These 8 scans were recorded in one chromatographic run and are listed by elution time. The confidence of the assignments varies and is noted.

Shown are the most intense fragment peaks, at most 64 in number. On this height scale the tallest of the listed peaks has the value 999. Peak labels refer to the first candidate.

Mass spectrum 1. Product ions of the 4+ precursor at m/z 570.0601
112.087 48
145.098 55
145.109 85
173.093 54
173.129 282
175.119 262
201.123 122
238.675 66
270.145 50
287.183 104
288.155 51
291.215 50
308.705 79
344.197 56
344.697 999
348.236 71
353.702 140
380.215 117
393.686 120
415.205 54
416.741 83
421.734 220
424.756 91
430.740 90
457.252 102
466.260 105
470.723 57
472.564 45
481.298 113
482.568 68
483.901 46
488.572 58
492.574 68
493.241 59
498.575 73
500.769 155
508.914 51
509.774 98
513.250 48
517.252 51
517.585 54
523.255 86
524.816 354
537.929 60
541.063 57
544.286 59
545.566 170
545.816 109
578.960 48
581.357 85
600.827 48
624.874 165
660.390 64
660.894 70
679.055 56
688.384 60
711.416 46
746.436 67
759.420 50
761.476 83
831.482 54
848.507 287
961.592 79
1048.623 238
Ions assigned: {"y1+": 175.12, "y5+": 761.48, "y6+": 848.51, "y6++": 424.76, "y7+": 961.59, "y7++": 481.30, "y8+": 1048.62, "y8++": 524.82, "y9++": 581.36, "y10++": 624.87, "y11++": 660.39, "y13++": 746.44, "b4++": 393.69, "y6-NH3+": 831.48, "b3-H3PO4++": 287.18, "b4-H3PO4+": 688.38, "b4-H3PO4++": 344.70, "b5-H3PO4+": 759.42, "b5-H3PO4++": 380.22, "b6-H3PO4++": 430.74, "b6-H2O++": 470.72, "b7-H3PO4++": 466.26, "b8-H3PO4++": 509.77, "parent-H3PO4++++": 545.57, "internal-AT-CO": 145.10, "internal-AT": 173.09, "internal-SI-CO": 173.13, "internal-SI": 201.12, "internal-SIS-H2O": 270.15, "internal-SIS": 288.16, "imm R-NH3": 112.09, "intact tag": 145.11, "parent-H3PO4++++ M+1": 545.82, "y11++ M+1": 660.89}
Candidates:
  [iTRAQ4plex]-S[Phospho]K[iTRAQ4plex]SDATASISLSSNLK[iTRAQ4plex]R	0.65
  [iTRAQ4plex]-SK[iTRAQ4plex]S[Phospho]DATASISLSSNLK[iTRAQ4plex]R	0.35
Same sequence; the site is what is uncertain.
Neutral mass: 2276.211 Da

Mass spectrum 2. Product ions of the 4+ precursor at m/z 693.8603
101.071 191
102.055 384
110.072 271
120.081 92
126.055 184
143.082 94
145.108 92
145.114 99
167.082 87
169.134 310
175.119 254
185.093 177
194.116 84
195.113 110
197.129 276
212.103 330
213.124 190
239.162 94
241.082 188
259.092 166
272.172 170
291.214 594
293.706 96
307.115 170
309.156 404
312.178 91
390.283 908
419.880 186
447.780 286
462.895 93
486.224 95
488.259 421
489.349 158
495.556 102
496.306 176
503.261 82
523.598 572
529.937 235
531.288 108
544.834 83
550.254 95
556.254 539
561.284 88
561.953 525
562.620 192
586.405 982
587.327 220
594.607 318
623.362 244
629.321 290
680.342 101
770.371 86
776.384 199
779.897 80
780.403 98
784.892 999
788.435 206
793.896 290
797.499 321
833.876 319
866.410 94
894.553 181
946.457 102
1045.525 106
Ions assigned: {"y1+": 291.21, "y2+": 390.28, "y3+": 489.35, "y4+": 586.41, "y4++": 293.71, "y6+": 797.50, "y7+": 894.55, "y7++": 447.78, "y8++": 496.31, "y9++": 544.83, "b6+": 788.44, "b11+++": 495.56, "b14+++": 594.61, "b10-H3PO4++": 629.32, "b13-H3PO4++": 793.90, "b13-H2O++": 833.88, "internal-PPN": 309.16, "internal-PPPPN": 503.26, "imm E": 102.06, "intact tag": 145.11}
Candidates:
  [iTRAQ4plex]-TGIRTDS[Phospho]REDEISPPPPNPVVK[iTRAQ4plex]	0.50
  [iTRAQ4plex]-TGIRTDSREDEIS[Phospho]PPPPNPVVK[iTRAQ4plex]	0.25
  [iTRAQ4plex]-T[Phospho]GIRTDSREDEISPPPPNPVVK[iTRAQ4plex]	0.20
Same sequence; the site is what is uncertain.
Neutral mass: 2771.412 Da

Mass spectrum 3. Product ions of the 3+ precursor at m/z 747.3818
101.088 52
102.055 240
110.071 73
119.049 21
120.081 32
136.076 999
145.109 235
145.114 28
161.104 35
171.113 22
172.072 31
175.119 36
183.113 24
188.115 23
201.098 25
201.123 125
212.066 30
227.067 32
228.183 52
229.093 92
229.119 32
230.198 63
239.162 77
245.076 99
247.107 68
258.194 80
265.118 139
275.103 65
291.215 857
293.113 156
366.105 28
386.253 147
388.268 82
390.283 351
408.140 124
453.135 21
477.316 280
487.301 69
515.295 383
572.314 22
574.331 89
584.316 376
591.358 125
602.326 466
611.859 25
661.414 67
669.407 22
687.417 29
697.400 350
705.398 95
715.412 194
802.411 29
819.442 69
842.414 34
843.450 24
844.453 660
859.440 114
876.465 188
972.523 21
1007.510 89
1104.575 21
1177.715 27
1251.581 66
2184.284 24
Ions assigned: {"y1+": 291.22, "y2+": 390.28, "y3+": 477.32, "y3++": 239.16, "y4+": 591.36, "y5+": 705.40, "y6+": 819.44, "y7+": 876.47, "y9+": 1104.58, "b1+": 258.19, "b2+": 386.25, "b3+": 515.30, "b4+": 602.33, "b5+": 715.41, "b6+": 844.45, "b7+": 1007.51, "b9+": 1251.58, "y4-NH3+": 574.33, "y6-NH3+": 802.41, "y7-NH3+": 859.44, "y8-NH3+": 972.52, "b4-H2O+": 584.32, "b5-H2O+": 697.40, "a1+": 230.20, "a3+": 487.30, "a5+": 687.42, "internal-LG": 171.11, "internal-GN": 172.07, "internal-SI-H2O": 183.11, "internal-NN-CO": 201.10, "internal-SI": 201.12, "internal-ED-H2O": 227.07, "internal-NN": 229.09, "internal-DL": 229.12, "internal-ED": 245.08, "internal-EY-CO": 265.12, "internal-EY-H2O": 275.10, "internal-EY": 293.11, "internal-YED": 408.14, "imm E": 102.06, "imm Y": 136.08, "intact tag": 145.11}
Candidates:
  [iTRAQ4plex]-LQESIEYEDLGNNNSVK[iTRAQ4plex]	0.99
Formula: C90[13C]6H154N24[15N]2O35
Neutral mass: 2239.124 Da

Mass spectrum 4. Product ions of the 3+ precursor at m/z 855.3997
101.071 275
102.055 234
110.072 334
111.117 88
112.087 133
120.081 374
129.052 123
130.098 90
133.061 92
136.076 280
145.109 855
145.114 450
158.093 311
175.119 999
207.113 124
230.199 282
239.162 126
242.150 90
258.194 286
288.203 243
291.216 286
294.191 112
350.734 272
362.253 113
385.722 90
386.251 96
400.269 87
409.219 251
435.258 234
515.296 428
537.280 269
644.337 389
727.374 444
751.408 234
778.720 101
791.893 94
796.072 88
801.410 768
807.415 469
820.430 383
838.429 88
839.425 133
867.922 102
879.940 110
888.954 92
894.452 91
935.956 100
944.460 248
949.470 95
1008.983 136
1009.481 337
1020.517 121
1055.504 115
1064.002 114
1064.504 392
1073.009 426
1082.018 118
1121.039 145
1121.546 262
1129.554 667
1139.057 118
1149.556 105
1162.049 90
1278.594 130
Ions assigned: {"y1+": 175.12, "y3+": 409.22, "y4+": 537.28, "y6+": 751.41, "b1+": 258.19, "b2+": 386.25, "b3+": 515.30, "b4+": 644.34, "y1-NH3+": 158.09, "y7-H3PO4+": 820.43, "y8-H3PO4+": 949.47, "y9-H3PO4+": 1020.52, "y10-H3PO4+": 1149.56, "y11-H3PO4+": 1278.59, "y14-H3PO4++": 838.43, "b5-CH4SO+": 727.37, "b17-H3PO4++": 1073.01, "a1+": 230.20, "imm Q": 101.07, "imm E": 102.06, "imm R-NH3": 112.09, "imm F": 120.08, "intact tag": 145.11}
Candidates:
  [iTRAQ4plex]-LQEEM[Oxidation]LQREEAES[Phospho]TLQSFR	0.95
Formula: C101[13C]3H171N29[15N]O41PS
Neutral mass: 2563.177 Da

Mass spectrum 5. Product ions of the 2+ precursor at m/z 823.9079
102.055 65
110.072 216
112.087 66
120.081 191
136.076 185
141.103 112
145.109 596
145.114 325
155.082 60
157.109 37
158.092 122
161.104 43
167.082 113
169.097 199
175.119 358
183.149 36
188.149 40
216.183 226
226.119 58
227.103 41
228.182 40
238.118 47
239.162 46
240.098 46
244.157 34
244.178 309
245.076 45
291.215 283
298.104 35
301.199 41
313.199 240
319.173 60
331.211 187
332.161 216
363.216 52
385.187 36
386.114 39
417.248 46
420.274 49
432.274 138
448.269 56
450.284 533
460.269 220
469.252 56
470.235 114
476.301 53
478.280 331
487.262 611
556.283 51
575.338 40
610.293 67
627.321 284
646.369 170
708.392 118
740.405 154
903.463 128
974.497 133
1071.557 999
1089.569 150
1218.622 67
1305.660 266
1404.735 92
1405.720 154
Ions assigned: {"y1+": 175.12, "y3+": 319.17, "y5+": 487.26, "b1+": 244.18, "b2+": 331.21, "b3+": 478.28, "b4+": 575.34, "b5+": 646.37, "y1-H2O+": 157.11, "y1-NH3+": 158.09, "y5-H2O+": 469.25, "y5-NH3+": 470.24, "y6-H3PO4+": 556.28, "y7-H3PO4+": 627.32, "y8-H3PO4+": 740.41, "y9-H3PO4+": 903.46, "y11-H3PO4+": 1071.56, "y12-H3PO4+": 1218.62, "y13-H3PO4+": 1305.66, "b2-H2O+": 313.20, "b3-H2O+": 460.27, "a1+": 216.18, "a3+": 450.28, "internal-PA-CO": 141.10, "internal-PA": 169.10, "internal-PAG": 226.12, "internal-SFP": 332.16, "imm R-NH3": 112.09, "imm F": 120.08, "imm Y": 136.08, "intact tag": 145.11}
Candidates:
  [iTRAQ4plex]-VSFPAYLAS[Phospho]PAGSR	0.99
Formula: C69[13C]3H112N18[15N]O23P
Neutral mass: 1645.801 Da

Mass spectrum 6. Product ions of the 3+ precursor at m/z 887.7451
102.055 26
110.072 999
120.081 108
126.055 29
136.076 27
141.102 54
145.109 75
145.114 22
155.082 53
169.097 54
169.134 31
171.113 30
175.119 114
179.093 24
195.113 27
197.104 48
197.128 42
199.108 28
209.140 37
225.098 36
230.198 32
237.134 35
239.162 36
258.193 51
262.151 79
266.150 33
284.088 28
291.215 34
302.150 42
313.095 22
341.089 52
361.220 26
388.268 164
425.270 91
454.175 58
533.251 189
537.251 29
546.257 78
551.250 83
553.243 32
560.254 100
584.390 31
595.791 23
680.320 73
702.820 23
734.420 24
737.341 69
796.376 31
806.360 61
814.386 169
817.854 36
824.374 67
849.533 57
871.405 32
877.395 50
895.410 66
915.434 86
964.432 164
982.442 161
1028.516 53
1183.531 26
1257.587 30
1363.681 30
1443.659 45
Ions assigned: {"y1+": 175.12, "y2+": 262.15, "y3+": 361.22, "y6+": 814.39, "y7+": 915.43, "y8+": 1028.52, "y10+": 1257.59, "y12+": 1443.66, "b1+": 258.19, "b3+": 533.25, "b4+": 680.32, "b5+": 737.34, "b6+": 824.37, "b7+": 895.41, "b8+": 982.44, "b9++": 560.25, "b12++": 702.82, "y6-H2O+": 796.38, "b6-H2O+": 806.36, "b7-H2O+": 877.40, "b8-H2O+": 964.43, "b9-H2O++": 551.25, "a1+": 230.20, "internal-VA": 171.11, "internal-SH-CO": 197.10, "internal-TP": 199.11, "internal-HV-CO": 209.14, "internal-SH": 225.10, "internal-HV": 237.13, "internal-PY[Phospho]-CO": 313.10, "internal-PY[Phospho]": 341.09, "internal-PY[Phospho]L": 454.18, "internal-PY[Phospho]LV": 553.24, "imm H": 110.07, "imm F": 120.08, "imm Y": 136.08, "intact tag": 145.11}
Candidates:
  [iTRAQ4plex]-LC[Carbamidomethyl]DFGSASHVADNDITPY[Phospho]LVSR	0.99
Formula: C109[13C]3H174N30[15N]O40PS
Neutral mass: 2660.213 Da

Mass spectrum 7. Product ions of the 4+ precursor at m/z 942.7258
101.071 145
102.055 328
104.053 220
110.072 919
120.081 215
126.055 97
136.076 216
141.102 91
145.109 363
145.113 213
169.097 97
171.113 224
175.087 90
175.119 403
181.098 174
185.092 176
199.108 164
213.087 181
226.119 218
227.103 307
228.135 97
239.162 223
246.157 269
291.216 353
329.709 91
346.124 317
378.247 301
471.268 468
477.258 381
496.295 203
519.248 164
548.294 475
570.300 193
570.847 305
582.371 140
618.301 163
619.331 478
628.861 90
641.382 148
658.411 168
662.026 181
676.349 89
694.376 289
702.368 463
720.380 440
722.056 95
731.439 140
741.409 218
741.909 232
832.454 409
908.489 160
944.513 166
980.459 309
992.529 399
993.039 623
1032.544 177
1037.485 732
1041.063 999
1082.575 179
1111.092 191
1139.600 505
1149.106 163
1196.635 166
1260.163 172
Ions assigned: {"y1+": 175.12, "y4+": 658.41, "y4++": 329.71, "y15++": 908.49, "y17++": 992.53, "y17+++": 662.03, "y18++": 1041.06, "y18+++": 694.38, "b3+": 477.26, "b4+": 548.29, "b5+": 619.33, "b6+": 720.38, "b8+": 980.46, "b9+": 1037.49, "y4-NH3+": 641.38, "y18-NH3++": 1032.54, "y19-H3PO4++": 1082.58, "y20-H3PO4++": 1111.09, "y21-H3PO4++": 1139.60, "y24-H3PO4++": 1260.16, "b6-H2O+": 702.37, "internal-PA-CO": 141.10, "internal-PA": 169.10, "internal-GI": 171.11, "internal-APG": 226.12, "internal-GIG": 228.14, "imm Q": 101.07, "imm E": 102.06, "imm M": 104.05, "imm F": 120.08, "intact tag": 145.11, "y17++ M+1": 993.04}
Candidates:
  [iTRAQ4plex]-FGQAATMEGIGAIGGT[Phospho]PPAFNRPAPGAEFAPNK[iTRAQ4plex]R with an M+1 precursor	0.90
Formula: C159[13C]6H257N46[15N]2O49PS
Neutral mass: 3766.874 Da (M+1 peak)

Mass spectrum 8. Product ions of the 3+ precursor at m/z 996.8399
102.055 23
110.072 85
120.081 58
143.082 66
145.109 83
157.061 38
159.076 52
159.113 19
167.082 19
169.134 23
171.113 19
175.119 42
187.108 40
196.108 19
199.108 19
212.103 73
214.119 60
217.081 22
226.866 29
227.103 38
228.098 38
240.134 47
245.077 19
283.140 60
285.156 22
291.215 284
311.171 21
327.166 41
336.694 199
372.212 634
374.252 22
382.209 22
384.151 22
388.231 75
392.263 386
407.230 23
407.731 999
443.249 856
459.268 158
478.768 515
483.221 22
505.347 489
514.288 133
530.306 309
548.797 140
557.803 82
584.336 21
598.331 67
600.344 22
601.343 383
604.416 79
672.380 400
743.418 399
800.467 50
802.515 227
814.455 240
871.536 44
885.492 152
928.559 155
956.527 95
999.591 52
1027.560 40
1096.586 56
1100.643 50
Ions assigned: {"y1+": 291.22, "y2+": 392.26, "y3+": 505.35, "y4+": 604.42, "y6+": 802.52, "b3+": 388.23, "b4+": 459.27, "b5+": 530.31, "b6+": 601.34, "b7+": 672.38, "b8+": 743.42, "b9+": 814.46, "b10+": 885.49, "b11+": 956.53, "b12+": 1027.56, "y2-H2O+": 374.25, "y7-H3PO4+": 871.54, "y8-H3PO4+": 928.56, "y9-H3PO4+": 999.59, "y10-H3PO4+": 1100.64, "b13-H2O+": 1096.59, "internal-AA": 143.08, "internal-AS": 159.08, "internal-SV-CO": 159.11, "internal-VA": 171.11, "internal-SV": 187.11, "internal-PT": 199.11, "internal-AAA": 214.12, "internal-AAAA": 285.16, "intact tag": 145.11}
Candidates:
  [iTRAQ4plex]-ATAAAAAAAAAASVASASSSSTAGS[Phospho]PTVLTK[iTRAQ4plex]	0.99
Formula: C116[13C]6H211N34[15N]2O48P
Neutral mass: 2987.498 Da

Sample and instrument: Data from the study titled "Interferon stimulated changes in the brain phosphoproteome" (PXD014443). Species: Mus musculus. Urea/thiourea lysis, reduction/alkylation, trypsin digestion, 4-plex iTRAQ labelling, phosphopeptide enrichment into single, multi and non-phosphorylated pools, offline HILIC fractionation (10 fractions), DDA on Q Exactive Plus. Conditions of this sample: material: primary astrocytes; extract: singly phosphorylated peptides; fraction: 2. The protease used was trypsin.